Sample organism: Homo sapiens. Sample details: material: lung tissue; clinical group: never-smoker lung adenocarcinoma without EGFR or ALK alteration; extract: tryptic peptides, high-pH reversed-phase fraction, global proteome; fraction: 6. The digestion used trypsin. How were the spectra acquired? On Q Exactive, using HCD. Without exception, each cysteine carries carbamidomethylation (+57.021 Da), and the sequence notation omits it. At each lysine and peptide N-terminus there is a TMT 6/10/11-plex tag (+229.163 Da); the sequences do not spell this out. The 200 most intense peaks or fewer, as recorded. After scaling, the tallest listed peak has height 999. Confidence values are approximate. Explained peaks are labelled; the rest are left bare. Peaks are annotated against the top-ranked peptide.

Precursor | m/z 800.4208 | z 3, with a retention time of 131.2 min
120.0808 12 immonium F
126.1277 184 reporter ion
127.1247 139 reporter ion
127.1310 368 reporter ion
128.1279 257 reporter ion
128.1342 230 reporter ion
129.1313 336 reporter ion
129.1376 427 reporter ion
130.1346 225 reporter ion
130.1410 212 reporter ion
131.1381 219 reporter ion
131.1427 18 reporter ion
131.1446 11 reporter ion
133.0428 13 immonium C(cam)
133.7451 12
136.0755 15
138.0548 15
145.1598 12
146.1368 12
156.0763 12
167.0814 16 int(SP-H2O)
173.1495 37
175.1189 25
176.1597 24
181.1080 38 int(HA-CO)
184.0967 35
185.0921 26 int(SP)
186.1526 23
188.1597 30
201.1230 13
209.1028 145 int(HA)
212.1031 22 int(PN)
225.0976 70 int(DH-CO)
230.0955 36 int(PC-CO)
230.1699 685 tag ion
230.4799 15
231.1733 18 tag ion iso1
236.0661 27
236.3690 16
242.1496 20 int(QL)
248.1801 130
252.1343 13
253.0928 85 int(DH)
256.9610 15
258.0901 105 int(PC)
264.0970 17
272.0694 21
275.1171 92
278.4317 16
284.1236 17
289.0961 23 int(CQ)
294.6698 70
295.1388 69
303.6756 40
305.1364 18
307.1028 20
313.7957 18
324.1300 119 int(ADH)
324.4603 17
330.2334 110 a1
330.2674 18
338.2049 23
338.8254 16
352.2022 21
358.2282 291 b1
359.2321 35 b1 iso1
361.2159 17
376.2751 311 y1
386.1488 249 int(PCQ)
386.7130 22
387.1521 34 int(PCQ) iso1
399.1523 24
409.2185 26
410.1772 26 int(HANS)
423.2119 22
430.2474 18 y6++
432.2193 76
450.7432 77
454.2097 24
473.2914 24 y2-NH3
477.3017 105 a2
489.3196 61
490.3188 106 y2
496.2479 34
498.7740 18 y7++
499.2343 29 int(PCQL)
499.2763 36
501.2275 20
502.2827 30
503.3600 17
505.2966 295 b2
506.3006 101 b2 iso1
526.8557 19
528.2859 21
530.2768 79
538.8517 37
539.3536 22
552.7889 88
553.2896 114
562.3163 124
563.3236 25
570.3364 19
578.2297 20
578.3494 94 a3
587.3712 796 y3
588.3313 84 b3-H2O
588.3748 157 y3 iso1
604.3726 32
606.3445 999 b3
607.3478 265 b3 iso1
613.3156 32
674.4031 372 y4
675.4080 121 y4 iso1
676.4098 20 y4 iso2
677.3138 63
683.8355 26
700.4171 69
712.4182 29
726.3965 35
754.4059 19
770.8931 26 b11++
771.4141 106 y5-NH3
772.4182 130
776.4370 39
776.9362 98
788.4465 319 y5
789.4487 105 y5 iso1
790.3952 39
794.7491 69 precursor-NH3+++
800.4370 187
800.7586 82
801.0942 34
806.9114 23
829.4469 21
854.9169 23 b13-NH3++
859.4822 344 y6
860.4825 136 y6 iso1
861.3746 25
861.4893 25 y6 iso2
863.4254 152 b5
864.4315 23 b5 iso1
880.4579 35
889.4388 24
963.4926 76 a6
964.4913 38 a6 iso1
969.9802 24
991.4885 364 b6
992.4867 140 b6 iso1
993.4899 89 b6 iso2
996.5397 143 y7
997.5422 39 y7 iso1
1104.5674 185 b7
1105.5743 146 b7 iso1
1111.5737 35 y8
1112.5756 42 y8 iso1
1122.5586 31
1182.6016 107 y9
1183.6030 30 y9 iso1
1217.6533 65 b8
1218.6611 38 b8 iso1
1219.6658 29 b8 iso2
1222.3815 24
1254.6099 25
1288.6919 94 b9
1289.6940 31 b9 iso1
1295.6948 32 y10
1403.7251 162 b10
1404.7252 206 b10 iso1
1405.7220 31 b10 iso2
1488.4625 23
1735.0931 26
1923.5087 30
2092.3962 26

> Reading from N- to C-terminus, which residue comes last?
K, lysine.

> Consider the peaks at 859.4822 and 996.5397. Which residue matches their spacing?
The separation is 137.0575, consistent with histidine (H) at residue mass 137.0589.

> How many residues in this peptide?
17 residues in total.

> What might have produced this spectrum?
QFTPCQLLADHANSPNK - near certain, 99%

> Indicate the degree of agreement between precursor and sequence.
Calculated m/z: 800.4229; error: -2.6 ppm.

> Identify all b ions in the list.
b1, b2, b3, b5, b6, b7, b8, b9, b10 and b11.

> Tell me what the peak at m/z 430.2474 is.
The ion at m/z 430.2474 is y6++, corresponding to the last 6 residues (ANSPNK), charge 2+.